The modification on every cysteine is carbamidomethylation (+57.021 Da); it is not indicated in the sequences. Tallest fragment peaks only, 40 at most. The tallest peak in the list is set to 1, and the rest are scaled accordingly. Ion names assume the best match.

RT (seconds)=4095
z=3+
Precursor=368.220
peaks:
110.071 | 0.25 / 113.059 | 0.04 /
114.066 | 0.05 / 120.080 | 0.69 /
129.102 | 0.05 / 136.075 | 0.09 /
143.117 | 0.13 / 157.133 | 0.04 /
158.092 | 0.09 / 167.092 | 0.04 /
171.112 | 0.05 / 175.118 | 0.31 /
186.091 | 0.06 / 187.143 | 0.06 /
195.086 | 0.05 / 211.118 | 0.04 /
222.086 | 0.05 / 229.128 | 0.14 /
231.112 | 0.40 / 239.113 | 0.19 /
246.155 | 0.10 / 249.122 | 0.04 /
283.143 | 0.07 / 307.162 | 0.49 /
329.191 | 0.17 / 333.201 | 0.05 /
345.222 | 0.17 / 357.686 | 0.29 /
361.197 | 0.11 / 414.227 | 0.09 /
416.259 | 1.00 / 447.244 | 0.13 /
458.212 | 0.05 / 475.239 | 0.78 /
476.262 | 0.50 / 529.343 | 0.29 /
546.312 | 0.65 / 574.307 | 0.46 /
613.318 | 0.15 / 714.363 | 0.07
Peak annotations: imm. F at 120.08 | internal AV-CO at 143.12 | y1-NH3 at 158.09 | internal AV at 171.11 | y1 at 175.12 | y2-NH3 at 229.13 | y2 at 246.16 | a3 at 333.20 | y3 at 345.22 | b3 at 361.20 | y4 at 416.26 | a4 at 447.24 | b4-NH3 at 458.21 | b4 at 475.24 | y5 at 529.34 | a5 at 546.31 | b5 at 574.31
ID: RGFNVIAVAR, high
PTMs: none
Monoisotopic mass: 1101.6407 Da
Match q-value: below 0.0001
Neutral mass: 1101.638 Da

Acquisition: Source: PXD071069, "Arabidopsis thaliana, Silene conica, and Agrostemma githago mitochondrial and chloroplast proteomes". Conditions of this sample: organism: Arabidopsis thaliana; strain: Col-0; material: purified chloroplasts from rosette leaves; time: about 9 weeks after sowing; medium: potting mix, short day (10 h light); extract: PreOmics iST lysis, S-trap tryptic digest. Protein cleavage by trypsin. Measured on Q Exactive HF (HCD).